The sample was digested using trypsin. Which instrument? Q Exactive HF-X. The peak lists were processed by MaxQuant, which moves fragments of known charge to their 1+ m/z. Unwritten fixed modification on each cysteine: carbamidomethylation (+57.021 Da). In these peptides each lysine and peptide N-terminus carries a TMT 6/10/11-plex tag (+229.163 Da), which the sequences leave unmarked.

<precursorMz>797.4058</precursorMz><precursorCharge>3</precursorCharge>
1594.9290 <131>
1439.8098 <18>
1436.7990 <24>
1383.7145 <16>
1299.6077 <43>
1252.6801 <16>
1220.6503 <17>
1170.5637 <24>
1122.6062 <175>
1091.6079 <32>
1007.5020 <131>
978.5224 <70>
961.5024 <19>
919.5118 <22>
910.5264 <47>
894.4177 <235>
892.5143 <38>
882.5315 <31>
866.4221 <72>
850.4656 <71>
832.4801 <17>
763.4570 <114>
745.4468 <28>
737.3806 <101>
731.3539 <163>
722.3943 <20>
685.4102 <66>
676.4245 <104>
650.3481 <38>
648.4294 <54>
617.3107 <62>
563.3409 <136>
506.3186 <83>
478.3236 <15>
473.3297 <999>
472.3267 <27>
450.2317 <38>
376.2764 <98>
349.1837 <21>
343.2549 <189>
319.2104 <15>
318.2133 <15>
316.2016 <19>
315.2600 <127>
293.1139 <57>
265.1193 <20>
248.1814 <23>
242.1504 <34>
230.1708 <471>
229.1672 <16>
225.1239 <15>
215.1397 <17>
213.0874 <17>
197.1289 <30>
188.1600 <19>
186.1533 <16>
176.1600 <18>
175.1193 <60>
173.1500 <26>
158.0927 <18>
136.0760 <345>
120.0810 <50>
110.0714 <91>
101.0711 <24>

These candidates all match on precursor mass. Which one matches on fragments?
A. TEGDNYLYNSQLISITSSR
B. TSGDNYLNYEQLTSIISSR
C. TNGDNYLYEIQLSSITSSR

Answer: C

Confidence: confident
Peak assignments:
| m/z | ion |
|---|---|
| 101.0711 | immonium Q |
| 136.0760 | immonium Y |
| 158.0927 | y1-NH3 |
| 175.1193 | y1 |
| 230.1708 | tag ion |
| 349.1837 | y3 |
| 450.2317 | y4 |
| 617.3107 | b4 |
| 650.3481 | y6 |
| 731.3539 | b5 |
| 737.3806 | y7 |
| 850.4656 | y8 |
| 866.4221 | a6 |
| 894.4177 | b6 |
| 961.5024 | y9-NH3 |
| 978.5224 | y9 |
| 1007.5020 | b7 |
| 1091.6079 | y10 |
| 1170.5637 | b8 |
| 1220.6503 | y11 |
| 1299.6077 | b9 |
| 1383.7145 | y12 |